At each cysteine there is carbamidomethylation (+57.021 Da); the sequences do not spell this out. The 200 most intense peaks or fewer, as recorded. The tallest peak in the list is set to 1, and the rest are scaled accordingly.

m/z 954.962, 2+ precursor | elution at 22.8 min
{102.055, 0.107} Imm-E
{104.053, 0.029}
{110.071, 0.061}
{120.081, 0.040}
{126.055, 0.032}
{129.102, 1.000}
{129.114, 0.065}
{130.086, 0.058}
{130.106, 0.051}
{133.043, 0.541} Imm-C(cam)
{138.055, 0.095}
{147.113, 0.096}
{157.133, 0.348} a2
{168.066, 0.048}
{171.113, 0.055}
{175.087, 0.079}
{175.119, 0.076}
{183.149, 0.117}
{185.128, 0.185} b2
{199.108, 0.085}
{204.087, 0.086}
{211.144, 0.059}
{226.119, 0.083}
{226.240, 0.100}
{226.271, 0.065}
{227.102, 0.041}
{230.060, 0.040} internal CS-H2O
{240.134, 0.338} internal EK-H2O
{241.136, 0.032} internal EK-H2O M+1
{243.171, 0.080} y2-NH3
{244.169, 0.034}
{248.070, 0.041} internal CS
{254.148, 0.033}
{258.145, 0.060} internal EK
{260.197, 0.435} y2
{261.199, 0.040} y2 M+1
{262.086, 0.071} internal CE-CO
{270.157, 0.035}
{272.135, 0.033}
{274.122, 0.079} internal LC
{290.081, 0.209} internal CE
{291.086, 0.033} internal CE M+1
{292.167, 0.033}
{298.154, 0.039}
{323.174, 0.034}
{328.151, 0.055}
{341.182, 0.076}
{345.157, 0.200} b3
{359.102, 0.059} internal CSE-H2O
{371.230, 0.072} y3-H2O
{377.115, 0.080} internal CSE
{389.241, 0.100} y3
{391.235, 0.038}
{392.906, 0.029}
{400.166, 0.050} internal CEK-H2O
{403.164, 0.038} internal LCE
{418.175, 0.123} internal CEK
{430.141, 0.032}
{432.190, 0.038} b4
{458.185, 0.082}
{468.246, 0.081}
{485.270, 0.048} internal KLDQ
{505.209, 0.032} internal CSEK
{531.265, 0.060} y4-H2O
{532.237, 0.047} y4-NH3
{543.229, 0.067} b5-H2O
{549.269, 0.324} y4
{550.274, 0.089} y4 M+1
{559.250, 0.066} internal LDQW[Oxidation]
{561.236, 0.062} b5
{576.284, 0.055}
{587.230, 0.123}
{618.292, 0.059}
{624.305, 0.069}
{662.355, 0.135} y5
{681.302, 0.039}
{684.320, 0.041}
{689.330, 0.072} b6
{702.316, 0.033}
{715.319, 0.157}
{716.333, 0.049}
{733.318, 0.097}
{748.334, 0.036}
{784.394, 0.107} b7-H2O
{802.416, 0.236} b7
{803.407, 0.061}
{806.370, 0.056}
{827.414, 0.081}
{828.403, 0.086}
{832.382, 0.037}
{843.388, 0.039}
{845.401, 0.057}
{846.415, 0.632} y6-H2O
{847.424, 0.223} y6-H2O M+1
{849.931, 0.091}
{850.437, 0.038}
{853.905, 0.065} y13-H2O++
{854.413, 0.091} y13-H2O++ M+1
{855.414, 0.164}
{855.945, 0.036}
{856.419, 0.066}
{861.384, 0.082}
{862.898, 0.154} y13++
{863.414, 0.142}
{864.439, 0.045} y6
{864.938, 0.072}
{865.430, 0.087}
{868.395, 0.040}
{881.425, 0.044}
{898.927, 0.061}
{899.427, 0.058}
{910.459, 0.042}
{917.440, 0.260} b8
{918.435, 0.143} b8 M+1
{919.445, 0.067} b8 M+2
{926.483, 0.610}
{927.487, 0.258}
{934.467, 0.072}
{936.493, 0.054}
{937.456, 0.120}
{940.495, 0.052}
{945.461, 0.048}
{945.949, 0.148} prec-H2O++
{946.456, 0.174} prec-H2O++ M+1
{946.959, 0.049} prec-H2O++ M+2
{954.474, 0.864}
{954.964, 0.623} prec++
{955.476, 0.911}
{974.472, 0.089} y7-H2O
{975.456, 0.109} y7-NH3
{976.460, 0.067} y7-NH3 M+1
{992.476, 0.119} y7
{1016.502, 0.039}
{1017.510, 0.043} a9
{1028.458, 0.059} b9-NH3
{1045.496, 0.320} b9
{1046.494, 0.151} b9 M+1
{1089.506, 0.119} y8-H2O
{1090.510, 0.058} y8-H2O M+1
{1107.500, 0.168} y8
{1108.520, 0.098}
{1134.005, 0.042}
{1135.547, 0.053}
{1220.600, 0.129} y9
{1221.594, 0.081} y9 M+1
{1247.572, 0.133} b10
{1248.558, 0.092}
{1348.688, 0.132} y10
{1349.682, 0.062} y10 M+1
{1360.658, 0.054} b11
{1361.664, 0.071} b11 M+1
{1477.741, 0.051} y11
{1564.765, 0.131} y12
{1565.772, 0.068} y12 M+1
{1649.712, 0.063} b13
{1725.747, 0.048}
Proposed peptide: ALCSEKLDQW[Oxidation]LCEKL
Confidence: 0.90
Also possible: none close
Modified residues: oxidation on W10
Formula: C82H133N21O27S2
Calculated monoisotopic mass: 1907.9121 Da
Cleavages seen: 12 of 14
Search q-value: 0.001
Protein match: Alpha-lactalbumin (LALBA, P00711)
Location: 128-142
Protein's organism: Bos taurus
Observed mass: 1907.909 Da
Residues the ladder does not order: A1-L2, K14-L15

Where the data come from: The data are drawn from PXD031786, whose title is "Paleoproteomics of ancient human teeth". The biological material was derived from Homo sapiens. Sample conditions: material: ancient tooth. The proteins underwent trypsin digestion. For these measurements the instrument was Orbitrap Exploris 480.